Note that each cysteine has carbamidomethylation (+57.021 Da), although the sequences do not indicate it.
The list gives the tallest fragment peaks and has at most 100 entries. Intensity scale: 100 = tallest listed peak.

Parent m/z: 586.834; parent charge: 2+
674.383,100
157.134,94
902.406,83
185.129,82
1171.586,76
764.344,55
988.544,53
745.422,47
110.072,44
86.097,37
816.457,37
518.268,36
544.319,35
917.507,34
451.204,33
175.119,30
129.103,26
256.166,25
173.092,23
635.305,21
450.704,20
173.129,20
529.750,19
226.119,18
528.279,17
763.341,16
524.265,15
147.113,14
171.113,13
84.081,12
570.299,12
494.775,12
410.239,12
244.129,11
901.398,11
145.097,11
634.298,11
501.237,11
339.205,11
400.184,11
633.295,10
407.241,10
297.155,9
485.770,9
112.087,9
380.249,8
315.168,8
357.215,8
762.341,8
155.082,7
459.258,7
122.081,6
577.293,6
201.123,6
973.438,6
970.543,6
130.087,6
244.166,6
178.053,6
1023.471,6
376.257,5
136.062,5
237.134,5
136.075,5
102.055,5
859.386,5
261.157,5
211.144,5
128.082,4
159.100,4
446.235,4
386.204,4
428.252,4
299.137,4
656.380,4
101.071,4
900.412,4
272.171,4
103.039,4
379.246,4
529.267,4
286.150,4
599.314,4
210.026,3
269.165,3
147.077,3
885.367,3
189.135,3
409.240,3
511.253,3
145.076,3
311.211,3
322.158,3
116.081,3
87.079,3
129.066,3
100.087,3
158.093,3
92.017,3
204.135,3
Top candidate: AIATAAPSNTKK
Reliability: confident
Modified residues: none
Elemental formula: C50H89N15O17
Monoisotopic mass: 1171.6561 Da
Share of listed intensity explained: 46%
Cleavages seen: 7 of 11
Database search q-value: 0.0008
Taxon: Saccharomyces cerevisiae
Neutral mass: 1171.653 Da
Order taken from the database: A1-I2, P7-N9, T10-K11
Peak assignments: {"imm(K-NH3)": 84.08, "imm(L/I)": 86.10, "y1-H2O": 129.10, "y1-NH3": 130.09, "y1": 147.11, "a2": 157.13, "b2": 185.13, "int ATA-H2O": 226.12, "int ATA": 244.13, "b3": 256.17, "int PSN": 299.14, "int ATAA": 315.17, "b4-H2O": 339.21, "b4": 357.22, "y3": 376.26, "int PSNT": 400.18, "b5-H2O": 410.24, "b5": 428.25, "y9++": 459.26, "y10-H2O++": 485.77, "y10++": 494.78, "int PSNTK": 528.28, "y6-H2O": 656.38, "y6": 674.38, "y7": 745.42, "y8": 816.46, "y9": 917.51, "y10-H2O": 970.54, "y10": 988.54}

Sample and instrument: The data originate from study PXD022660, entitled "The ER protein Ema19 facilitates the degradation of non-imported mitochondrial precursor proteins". Species in the dataset: Chlamydomonas reinhardtii and Saccharomyces cerevisiae. Conditions of this sample: material: cell lysate; medium: full medium with 2% glucose; extract: GFP-Trap co-immunoprecipitation, on-bead tryptic digest. Digestion of the proteins employed trypsin. Recorded on Q Exactive HF. Charge deconvolution was applied to those fragments whose charge was readable.